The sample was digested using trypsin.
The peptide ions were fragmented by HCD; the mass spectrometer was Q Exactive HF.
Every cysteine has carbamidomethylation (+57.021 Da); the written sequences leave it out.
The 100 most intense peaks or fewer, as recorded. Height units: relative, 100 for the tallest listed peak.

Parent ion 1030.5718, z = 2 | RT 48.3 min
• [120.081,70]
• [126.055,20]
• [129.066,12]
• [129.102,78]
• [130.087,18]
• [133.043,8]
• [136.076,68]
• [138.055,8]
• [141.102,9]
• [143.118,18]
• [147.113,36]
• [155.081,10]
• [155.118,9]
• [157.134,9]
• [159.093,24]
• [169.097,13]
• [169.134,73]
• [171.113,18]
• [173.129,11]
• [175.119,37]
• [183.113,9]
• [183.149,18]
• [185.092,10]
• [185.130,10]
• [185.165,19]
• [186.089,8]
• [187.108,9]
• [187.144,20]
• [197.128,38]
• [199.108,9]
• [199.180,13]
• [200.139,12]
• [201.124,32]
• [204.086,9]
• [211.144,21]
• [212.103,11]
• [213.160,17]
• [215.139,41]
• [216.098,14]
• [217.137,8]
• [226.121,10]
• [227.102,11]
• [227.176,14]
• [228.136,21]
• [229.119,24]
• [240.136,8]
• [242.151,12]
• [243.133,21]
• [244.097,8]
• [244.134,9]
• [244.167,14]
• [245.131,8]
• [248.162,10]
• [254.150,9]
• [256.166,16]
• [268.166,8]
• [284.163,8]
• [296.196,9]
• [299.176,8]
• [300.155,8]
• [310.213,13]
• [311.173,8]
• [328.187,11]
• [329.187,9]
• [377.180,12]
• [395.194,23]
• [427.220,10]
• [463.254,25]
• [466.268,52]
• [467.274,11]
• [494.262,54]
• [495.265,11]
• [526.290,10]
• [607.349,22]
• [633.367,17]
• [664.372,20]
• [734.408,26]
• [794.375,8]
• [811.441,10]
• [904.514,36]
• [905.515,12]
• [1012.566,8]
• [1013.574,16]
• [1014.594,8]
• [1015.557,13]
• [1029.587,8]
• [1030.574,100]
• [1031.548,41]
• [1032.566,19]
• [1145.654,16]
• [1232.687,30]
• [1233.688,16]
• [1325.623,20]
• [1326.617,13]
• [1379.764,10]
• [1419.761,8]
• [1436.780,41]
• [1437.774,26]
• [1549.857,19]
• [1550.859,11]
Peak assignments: prec++ 1030.574 | y1-H2O 129.102 | F immonium 120.081 | b5-NH3 494.262 | y14 1436.780 | y1 147.113 | y9 904.514 | y12 1232.687 | y14 13C 1437.774 | y7 734.408 | y4 463.254 | b4-NH3 395.194 | b6-NH3 607.349 | b2 228.136 | b7-NH3 664.372 | y10 1032.566 | y15 1549.857 | y1-NH3 130.087 | y6 633.367 | y12 13C 1233.688 | y11 1145.654 | internal PVL 310.213 | y10-NH3 1015.557 | a2 200.139 | y9 13C 905.515 | b5-NH3 13C 495.265 | y15 13C 1550.859 | y2 248.162 | b8-NH3 811.441 | y13 1379.764 | y14-NH3 1419.761 | internal VSP 284.163
Shortlist:
  QVSPVLGFSLQGLTGINTTK	0.99
Chemical formula: C92H154N24O29
Theoretical neutral mass: 2059.1314 Da
Mass error: -1.1 ppm
Bonds covered: 13 of 19
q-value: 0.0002